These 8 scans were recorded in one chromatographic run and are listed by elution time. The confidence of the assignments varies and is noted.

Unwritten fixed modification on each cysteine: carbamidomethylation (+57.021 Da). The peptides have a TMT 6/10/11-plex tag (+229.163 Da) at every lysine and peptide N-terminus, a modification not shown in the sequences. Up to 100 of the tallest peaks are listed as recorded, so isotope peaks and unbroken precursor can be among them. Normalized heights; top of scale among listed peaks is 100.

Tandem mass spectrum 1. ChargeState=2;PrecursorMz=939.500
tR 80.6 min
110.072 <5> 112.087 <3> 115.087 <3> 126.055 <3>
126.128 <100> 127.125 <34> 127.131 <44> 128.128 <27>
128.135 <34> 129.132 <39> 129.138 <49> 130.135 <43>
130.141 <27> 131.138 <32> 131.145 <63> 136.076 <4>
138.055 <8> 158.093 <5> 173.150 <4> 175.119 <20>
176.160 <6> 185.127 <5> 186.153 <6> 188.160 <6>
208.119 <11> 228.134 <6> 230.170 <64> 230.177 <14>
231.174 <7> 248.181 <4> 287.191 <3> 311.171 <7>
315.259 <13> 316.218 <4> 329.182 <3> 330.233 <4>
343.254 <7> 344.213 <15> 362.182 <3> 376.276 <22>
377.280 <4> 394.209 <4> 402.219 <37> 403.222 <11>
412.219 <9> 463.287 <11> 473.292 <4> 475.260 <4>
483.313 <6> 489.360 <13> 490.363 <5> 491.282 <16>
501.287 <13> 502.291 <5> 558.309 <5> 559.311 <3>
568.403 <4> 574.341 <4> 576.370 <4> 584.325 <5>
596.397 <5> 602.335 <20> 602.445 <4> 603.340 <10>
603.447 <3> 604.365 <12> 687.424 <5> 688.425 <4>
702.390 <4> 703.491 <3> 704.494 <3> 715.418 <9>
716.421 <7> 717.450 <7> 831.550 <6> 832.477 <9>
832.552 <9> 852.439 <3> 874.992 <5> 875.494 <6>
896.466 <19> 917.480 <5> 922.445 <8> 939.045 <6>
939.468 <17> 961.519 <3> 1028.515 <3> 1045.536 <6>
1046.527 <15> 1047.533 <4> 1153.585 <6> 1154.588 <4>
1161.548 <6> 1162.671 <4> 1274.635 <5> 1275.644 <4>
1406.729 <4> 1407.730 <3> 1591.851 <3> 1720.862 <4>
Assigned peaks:
y1: 175.119
y7: 702.390
y9: 917.480
y10: 1046.527
y11: 1161.548
y12: 1274.635
b1: 344.213
b2: 491.282
b3: 604.365
b4: 717.450
b5: 832.477
b6: 961.519
y1-NH3: 158.093
y10-H2O: 1028.515
b7-NH3: 1045.536
a1: 316.218
a2: 463.287
a3: 576.370
internal-VSAA: 329.182
R-NH3 immonium: 112.087
whole tag: 230.170
reporter: 126.128
reporter: 127.125
reporter: 127.131
reporter: 128.128
reporter: 128.135
reporter: 129.132
reporter: 129.138
reporter: 130.135
reporter: 130.141
reporter: 131.138
reporter: 131.145
whole tag M+1: 231.174
y10 M+1: 1047.533
y12 M+1: 1275.644
Best match: NFILDQ[+0.9840]TNVSAAAQR (confident, 99%)
Monoisotopic mass: 1876.9846 Da | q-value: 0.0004

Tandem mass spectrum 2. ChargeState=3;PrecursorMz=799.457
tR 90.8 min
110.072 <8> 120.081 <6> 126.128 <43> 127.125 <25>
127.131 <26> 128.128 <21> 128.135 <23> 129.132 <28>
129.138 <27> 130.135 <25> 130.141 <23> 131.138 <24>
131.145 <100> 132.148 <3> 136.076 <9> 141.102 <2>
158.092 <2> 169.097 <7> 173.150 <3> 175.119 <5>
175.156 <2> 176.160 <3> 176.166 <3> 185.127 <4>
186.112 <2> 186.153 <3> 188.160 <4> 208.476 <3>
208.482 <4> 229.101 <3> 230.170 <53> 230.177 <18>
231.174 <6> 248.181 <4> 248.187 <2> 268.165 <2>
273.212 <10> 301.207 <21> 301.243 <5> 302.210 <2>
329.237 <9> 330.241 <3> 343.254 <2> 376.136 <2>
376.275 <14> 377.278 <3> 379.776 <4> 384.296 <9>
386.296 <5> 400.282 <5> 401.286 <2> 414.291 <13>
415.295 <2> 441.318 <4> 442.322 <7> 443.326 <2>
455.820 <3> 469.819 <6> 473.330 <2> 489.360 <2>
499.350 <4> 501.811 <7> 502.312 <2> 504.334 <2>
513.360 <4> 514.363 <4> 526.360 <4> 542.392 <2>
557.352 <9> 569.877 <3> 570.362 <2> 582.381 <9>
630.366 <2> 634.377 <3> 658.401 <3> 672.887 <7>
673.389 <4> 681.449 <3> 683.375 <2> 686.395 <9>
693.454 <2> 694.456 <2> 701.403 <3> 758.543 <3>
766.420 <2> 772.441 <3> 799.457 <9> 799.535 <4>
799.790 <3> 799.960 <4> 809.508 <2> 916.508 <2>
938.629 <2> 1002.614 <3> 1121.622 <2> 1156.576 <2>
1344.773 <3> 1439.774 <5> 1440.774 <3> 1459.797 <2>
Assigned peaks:
y1: 376.275
y4: 758.543
y4(2+): 379.776
y6: 1002.614
y6(2+): 501.811
y9: 1344.773
y9(2+): 672.887
y10: 1459.797
b1: 301.207
b2: 414.291
b4: 582.381
b5: 681.449
b6: 809.508
y2-H2O: 514.363
a1: 273.212
a2: 386.296
p(3+): 799.457
internal-PAV: 268.165
whole tag: 230.170
reporter: 126.128
reporter: 127.125
reporter: 127.131
reporter: 128.128
reporter: 128.135
reporter: 129.132
reporter: 129.138
reporter: 130.135
reporter: 130.141
reporter: 131.138
reporter: 131.145
reporter M+1: 132.148
whole tag M+1: 231.174
b1 M+1: 302.210
y1 M+1: 377.278
b2 M+1: 415.295
y6(2+) M+1: 502.312
y9(2+) M+1: 673.389
p(3+) M+1: 799.790
Best match: ALPAVQQN[+0.9840]NLDEDLIRK (probable, 95%)
Monoisotopic mass: 2395.3477 Da | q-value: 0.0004

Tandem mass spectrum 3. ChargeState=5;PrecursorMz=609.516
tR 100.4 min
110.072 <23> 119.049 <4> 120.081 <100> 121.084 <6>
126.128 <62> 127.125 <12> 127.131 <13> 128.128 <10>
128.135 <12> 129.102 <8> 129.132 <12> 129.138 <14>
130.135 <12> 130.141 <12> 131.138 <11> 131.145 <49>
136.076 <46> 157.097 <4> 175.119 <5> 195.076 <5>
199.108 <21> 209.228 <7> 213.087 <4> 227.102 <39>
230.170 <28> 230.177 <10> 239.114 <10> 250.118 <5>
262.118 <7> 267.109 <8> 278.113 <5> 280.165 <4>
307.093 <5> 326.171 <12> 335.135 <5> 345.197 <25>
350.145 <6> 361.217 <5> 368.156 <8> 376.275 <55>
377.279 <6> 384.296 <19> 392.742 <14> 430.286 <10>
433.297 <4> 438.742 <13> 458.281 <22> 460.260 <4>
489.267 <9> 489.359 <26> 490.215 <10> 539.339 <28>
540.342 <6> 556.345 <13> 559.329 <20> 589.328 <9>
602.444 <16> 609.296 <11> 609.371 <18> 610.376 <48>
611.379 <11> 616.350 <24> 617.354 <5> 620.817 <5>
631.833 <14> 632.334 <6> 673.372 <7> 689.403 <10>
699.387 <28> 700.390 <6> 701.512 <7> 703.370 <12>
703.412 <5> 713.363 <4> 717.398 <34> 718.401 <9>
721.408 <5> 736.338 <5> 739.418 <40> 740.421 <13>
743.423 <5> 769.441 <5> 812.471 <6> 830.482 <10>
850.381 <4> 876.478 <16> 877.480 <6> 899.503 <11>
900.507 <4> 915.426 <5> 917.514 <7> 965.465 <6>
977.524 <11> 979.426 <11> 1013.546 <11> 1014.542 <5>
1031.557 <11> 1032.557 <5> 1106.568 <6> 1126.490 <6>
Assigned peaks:
y1: 376.275
y2: 539.339
y4: 739.418
y5: 876.478
y5(2+): 438.742
y6: 977.524
y6(2+): 489.267
y7: 1106.568
y9(2+): 631.833
y10(2+): 713.363
b1: 345.197
b2: 458.281
b3: 559.329
b4: 616.350
b5: 717.398
b6: 830.482
b7: 917.514
b8: 1031.557
y4-H2O: 721.408
b5-H2O: 699.387
b6-H2O: 812.471
b7-H2O: 899.503
b8-H2O: 1013.546
a2: 430.286
a5: 689.403
internal-GV-CO: 129.102
internal-GV: 157.097
internal-PE-CO: 199.108
internal-PE: 227.102
internal-TH: 239.114
internal-NY-CO: 250.118
internal-FN: 262.118
internal-HE: 267.109
internal-NY: 278.113
internal-PEV: 326.171
internal-NYG: 335.135
internal-ETH-H2O: 350.145
internal-ETH: 368.156
H immonium: 110.072
F immonium: 120.081
Y immonium: 136.076
whole tag: 230.170
reporter: 126.128
reporter: 127.125
reporter: 127.131
reporter: 128.128
reporter: 128.135
reporter: 129.132
reporter: 129.138
reporter: 130.135
reporter: 130.141
reporter: 131.138
reporter: 131.145
F immonium M+1: 121.084
y1 M+1: 377.279
y2 M+1: 540.342
b4 M+1: 617.354
y9(2+) M+1: 632.334
b5-H2O M+1: 700.390
b5 M+1: 718.401
y4 M+1: 740.421
y5 M+1: 877.480
b7-H2O M+1: 900.507
b8-H2O M+1: 1014.542
b8 M+1: 1032.557
Best match: DITGTLSNPEVFNYGVETHEAYK isolated at M+1 (confident, 98%)
Monoisotopic mass: 3041.5388 Da | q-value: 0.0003

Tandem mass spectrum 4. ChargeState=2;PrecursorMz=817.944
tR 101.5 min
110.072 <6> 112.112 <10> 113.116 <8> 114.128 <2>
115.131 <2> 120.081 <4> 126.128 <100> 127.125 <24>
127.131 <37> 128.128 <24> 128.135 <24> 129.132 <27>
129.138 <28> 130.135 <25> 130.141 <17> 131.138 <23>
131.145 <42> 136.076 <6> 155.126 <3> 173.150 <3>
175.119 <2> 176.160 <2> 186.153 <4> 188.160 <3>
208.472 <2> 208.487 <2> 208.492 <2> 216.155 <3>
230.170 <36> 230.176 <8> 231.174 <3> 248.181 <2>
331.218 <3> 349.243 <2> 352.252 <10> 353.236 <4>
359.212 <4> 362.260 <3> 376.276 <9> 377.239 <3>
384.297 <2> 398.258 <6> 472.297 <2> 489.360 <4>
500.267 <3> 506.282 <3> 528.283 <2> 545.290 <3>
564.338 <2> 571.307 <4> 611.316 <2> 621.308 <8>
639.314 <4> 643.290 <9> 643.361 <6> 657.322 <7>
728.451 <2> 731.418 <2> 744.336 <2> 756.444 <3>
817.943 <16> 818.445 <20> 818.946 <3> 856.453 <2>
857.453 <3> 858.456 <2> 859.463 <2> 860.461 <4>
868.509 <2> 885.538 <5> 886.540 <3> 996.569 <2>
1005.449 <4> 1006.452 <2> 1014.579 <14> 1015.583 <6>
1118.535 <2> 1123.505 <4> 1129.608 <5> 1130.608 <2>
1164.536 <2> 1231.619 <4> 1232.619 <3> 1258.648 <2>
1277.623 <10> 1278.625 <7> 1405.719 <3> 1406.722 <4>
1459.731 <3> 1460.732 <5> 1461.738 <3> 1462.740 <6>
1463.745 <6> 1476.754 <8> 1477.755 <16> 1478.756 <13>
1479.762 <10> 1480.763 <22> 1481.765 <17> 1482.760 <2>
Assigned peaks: -
Best match: no reliable match

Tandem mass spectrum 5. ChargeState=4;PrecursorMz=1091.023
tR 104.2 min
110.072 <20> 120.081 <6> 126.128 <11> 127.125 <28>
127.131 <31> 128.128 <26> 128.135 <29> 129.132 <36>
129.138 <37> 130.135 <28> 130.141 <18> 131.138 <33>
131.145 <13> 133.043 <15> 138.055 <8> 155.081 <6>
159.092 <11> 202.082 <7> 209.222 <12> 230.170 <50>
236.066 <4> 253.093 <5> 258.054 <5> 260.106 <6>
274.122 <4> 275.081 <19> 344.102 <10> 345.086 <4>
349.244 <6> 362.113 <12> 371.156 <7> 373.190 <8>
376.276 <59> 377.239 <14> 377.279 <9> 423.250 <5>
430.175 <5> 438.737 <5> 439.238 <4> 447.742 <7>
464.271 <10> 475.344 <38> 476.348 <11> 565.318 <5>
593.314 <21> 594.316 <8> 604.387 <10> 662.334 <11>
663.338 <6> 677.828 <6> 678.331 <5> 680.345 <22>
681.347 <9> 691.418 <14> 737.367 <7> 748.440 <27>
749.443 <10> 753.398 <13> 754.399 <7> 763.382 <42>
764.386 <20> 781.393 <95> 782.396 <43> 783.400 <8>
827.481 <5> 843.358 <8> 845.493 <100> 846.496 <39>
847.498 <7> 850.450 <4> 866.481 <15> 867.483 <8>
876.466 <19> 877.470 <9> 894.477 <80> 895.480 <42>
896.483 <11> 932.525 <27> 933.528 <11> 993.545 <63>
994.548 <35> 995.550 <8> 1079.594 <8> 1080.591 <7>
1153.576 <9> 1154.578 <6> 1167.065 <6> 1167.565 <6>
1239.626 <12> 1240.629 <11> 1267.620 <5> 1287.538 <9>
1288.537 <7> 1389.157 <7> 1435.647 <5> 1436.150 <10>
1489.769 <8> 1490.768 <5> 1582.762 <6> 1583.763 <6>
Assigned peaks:
y1: 376.276
y2: 475.344
y3: 604.387
y4: 691.418
y5: 748.440
y6: 845.493
y6(2+): 423.250
y7: 932.525
y8: 1079.594
y9: 1239.626
y11: 1489.769
b1: 377.239
b2: 464.271
b3: 593.314
b4: 680.345
b5: 781.393
b6: 894.477
b7: 993.545
b8: 1153.576
b9: 1267.620
b12: 1582.762
y6-H2O: 827.481
b4-H2O: 662.334
b5-H2O: 763.382
b6-H2O: 876.466
a1: 349.244
a3: 565.318
a5: 753.398
a6: 866.481
internal-PG: 155.081
internal-NS: 202.082
internal-DH: 253.093
internal-VC: 260.106
internal-LC: 274.122
internal-CN: 275.081
internal-CNS-H2O: 344.102
internal-CNS: 362.113
internal-PGSE: 371.156
internal-IVC: 373.190
H immonium: 110.072
F immonium: 120.081
C(cam) immonium: 133.043
W immonium: 159.092
whole tag: 230.170
reporter: 126.128
reporter: 127.125
reporter: 127.131
reporter: 128.128
reporter: 128.135
reporter: 129.132
reporter: 129.138
reporter: 130.135
reporter: 130.141
reporter: 131.138
reporter: 131.145
y1 M+1: 377.279
y2 M+1: 476.348
b3 M+1: 594.316
b4-H2O M+1: 663.338
b4 M+1: 681.347
y5 M+1: 749.443
a5 M+1: 754.399
b5-H2O M+1: 764.386
b5 M+1: 782.396
b5 M+2: 783.400
y6 M+1: 846.496
y6 M+2: 847.498
a6 M+1: 867.483
b6-H2O M+1: 877.470
b6 M+1: 895.480
b6 M+2: 896.483
y7 M+1: 933.528
b7 M+1: 994.548
b7 M+2: 995.550
y8 M+1: 1080.591
b8 M+1: 1154.578
y9 M+1: 1240.629
y11 M+1: 1490.768
b12 M+1: 1583.763
Best match: FSESTIVCNSLDGSNWGQEQREDHLCFSPGSEVK isolated at M+3 (probable, 90%) / FSESTIVCNSLDGSN[+0.9840]WGQEQREDHLCFSPGSEVK isolated at M+2 (unlikely, 5%)
Monoisotopic mass: 4357.0421 Da | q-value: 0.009

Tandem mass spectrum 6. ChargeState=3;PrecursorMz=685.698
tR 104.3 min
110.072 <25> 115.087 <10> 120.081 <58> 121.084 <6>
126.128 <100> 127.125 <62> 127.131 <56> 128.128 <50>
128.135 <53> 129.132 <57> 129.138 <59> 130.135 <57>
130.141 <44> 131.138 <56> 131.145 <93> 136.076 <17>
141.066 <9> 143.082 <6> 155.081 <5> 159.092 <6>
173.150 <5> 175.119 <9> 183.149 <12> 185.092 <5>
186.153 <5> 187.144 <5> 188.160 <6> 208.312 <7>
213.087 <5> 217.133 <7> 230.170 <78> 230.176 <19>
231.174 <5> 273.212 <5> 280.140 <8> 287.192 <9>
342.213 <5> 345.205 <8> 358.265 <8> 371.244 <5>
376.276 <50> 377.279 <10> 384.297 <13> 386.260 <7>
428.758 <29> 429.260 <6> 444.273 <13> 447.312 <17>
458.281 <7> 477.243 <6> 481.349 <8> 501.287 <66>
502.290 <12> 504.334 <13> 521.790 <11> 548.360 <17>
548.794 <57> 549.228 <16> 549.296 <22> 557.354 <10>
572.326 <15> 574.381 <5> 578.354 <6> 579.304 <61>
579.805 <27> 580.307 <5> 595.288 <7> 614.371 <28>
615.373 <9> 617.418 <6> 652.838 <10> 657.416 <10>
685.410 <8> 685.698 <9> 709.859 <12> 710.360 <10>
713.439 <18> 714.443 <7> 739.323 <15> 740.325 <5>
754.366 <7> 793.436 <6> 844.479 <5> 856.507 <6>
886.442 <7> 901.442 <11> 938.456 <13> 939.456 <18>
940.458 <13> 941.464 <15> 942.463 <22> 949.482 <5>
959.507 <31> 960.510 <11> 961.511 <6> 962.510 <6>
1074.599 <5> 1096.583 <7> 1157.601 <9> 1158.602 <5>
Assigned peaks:
y1: 376.276
y2: 447.312
y3: 548.360
y7: 886.442
y9: 1096.583
y9(2+): 548.794
b1: 287.192
b2: 386.260
b3: 501.287
b4: 614.371
b5: 713.439
b6: 844.479
b7: 959.507
a2: 358.265
p(3+): 685.698
internal-PLGGSD[+21.9819]: 549.228
whole tag: 230.170
reporter: 126.128
reporter: 127.125
reporter: 127.131
reporter: 128.128
reporter: 128.135
reporter: 129.132
reporter: 129.138
reporter: 130.135
reporter: 130.141
reporter: 131.138
reporter: 131.145
whole tag M+1: 231.174
y1 M+1: 377.279
b3 M+1: 502.290
y9(2+) M+1: 549.296
b4 M+1: 615.373
b5 M+1: 714.443
b7 M+1: 960.510
b7 M+2: 961.511
b7 M+3: 962.510
Best match: GVDIVMDPLGGSDTAK with a sodium ion in place of a proton (+21.982 Da) (unlocalised) (probable, 90%)

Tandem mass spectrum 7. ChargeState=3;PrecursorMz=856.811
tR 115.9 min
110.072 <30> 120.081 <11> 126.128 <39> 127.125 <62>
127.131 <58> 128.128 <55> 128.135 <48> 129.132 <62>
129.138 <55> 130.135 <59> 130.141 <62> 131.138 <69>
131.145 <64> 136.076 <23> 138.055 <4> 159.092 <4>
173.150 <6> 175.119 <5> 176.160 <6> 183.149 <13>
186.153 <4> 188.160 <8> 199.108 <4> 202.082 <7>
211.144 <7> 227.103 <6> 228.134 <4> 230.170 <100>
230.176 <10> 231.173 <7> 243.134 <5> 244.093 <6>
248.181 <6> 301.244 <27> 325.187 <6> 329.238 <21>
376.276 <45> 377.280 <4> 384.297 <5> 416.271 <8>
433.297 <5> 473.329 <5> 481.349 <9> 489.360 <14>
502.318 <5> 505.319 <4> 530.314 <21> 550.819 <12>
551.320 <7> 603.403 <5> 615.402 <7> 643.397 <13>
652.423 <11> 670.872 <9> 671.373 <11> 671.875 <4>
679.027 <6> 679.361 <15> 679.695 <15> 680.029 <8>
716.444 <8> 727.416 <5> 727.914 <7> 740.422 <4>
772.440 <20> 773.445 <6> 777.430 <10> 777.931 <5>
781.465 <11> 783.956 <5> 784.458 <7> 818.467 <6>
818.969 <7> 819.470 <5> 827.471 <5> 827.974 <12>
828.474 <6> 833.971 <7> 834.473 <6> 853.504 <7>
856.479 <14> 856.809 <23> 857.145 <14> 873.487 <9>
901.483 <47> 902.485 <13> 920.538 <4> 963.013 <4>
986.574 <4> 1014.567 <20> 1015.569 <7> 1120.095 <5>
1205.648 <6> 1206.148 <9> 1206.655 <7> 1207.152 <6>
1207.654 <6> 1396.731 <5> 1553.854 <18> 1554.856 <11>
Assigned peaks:
y1: 376.276
y2: 489.360
y3: 652.423
y4: 781.465
y6(2+): 550.819
y10: 1553.854
y10(2+): 777.430
y11(2+): 833.971
y13(2+): 963.013
y16(2+): 1120.095
b1: 329.238
b2: 416.271
b3: 530.314
b4: 643.397
b5: 772.440
b6: 901.483
b7: 1014.567
y5-NH3: 920.538
a1: 301.244
a3: 502.318
a4: 615.402
a6: 873.487
a7: 986.574
p(3+): 856.479
internal-LP-CO: 183.149
internal-SN: 202.082
internal-LP: 211.144
internal-NL: 228.134
internal-LE: 243.134
internal-NE: 244.093
internal-PLN: 325.187
Y immonium: 136.076
whole tag: 230.170
reporter: 126.128
reporter: 127.125
reporter: 127.131
reporter: 128.128
reporter: 128.135
reporter: 129.132
reporter: 129.138
reporter: 130.135
reporter: 130.141
reporter: 131.138
reporter: 131.145
whole tag M+1: 231.173
y1 M+1: 377.280
y6(2+) M+1: 551.320
b5 M+1: 773.445
y10(2+) M+1: 777.931
y11(2+) M+1: 834.473
p(3+) M+1: 856.809
p(3+) M+2: 857.145
b6 M+1: 902.485
b7 M+1: 1015.569
y10 M+1: 1554.856
Best match: VSNLEELPLNEYREYIK isolated at M+1 (confident, 99%)
Monoisotopic mass: 2566.4048 Da | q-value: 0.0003

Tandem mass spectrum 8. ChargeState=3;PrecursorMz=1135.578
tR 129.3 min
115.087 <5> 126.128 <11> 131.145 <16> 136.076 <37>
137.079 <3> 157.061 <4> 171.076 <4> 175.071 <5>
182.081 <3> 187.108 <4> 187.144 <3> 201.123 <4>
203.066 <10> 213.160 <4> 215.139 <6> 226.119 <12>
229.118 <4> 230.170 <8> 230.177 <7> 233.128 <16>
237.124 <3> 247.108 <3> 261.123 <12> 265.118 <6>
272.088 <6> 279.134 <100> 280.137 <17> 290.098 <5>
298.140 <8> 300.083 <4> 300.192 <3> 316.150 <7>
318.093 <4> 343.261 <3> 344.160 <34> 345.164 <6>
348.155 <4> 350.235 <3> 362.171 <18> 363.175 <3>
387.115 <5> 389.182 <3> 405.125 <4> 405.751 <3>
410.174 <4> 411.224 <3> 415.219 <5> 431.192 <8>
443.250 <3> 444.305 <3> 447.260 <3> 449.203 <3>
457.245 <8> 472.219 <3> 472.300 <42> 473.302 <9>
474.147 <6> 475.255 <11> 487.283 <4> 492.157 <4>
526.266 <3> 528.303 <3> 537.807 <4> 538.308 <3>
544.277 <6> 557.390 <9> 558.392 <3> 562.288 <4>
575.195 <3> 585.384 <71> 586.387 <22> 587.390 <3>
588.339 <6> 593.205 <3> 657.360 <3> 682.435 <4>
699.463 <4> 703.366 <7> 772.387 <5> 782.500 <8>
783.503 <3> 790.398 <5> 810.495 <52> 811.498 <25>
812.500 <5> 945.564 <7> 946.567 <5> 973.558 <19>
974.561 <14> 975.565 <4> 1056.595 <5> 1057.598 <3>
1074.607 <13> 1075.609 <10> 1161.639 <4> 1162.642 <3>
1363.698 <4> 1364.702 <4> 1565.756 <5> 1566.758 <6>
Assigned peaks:
y1: 182.081
y2: 279.134
y3: 410.174
b2: 472.300
b3: 585.384
b4: 682.435
b5: 810.495
b6: 973.558
b7: 1074.607
b8: 1161.639
b10: 1363.698
b12: 1565.756
y2-H2O: 261.123
b7-H2O: 1056.595
a2: 444.305
a3: 557.390
a5: 782.500
a6: 945.564
internal-SS-H2O: 157.061
internal-SS: 175.071
internal-TL-CO: 187.144
internal-SL: 201.123
internal-SD: 203.066
internal-LV: 213.160
internal-TL: 215.139
internal-PQ: 226.119
internal-VE: 229.118
internal-YT-CO: 237.124
internal-YT-H2O: 247.108
internal-YT: 265.118
internal-SSD-H2O: 272.088
internal-SSD: 290.098
internal-VES-H2O: 298.140
internal-DSD-H2O: 300.083
internal-SLV: 300.192
internal-VES: 316.150
internal-DSD: 318.093
internal-PYT-H2O: 344.160
internal-SPY: 348.155
internal-PYT: 362.171
internal-PQY: 389.182
internal-SDSD: 405.125
internal-DSLV: 415.219
internal-TLID: 443.250
internal-SPYT: 449.203
internal-PYTL: 475.255
internal-PYTLI: 588.339
internal-PYTLID: 703.366
Y immonium: 136.076
whole tag: 230.170
reporter: 126.128
reporter: 131.145
Y immonium M+1: 137.079
y2 M+1: 280.137
internal-PYT-H2O M+1: 345.164
internal-PYT M+1: 363.175
b2 M+1: 473.302
a3 M+1: 558.392
b3 M+1: 586.387
b3 M+2: 587.390
a5 M+1: 783.503
b5 M+1: 811.498
b5 M+2: 812.500
a6 M+1: 946.567
b6 M+1: 974.561
b6 M+2: 975.565
b7-H2O M+1: 1057.598
b7 M+1: 1075.609
b8 M+1: 1162.642
b10 M+1: 1364.702
b12 M+1: 1566.758
Best match: LELPQYTSSDSDVESPYTLIDSLVLMPY (probable, 90%)
Monoisotopic mass: 3403.6836 Da | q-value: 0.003 | Specificity: one end was not made by the enzyme

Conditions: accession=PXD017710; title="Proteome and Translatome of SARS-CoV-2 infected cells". organism=Homo sapiens. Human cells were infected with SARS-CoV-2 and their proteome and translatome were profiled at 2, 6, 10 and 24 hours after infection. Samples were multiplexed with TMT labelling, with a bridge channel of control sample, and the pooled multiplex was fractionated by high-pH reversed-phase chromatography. Sample conditions: run type: fraction series; material: cells; fraction: 4. For digestion, trypsin was used. Peptides were fragmented with HCD and the spectra were recorded on Q Exactive HF.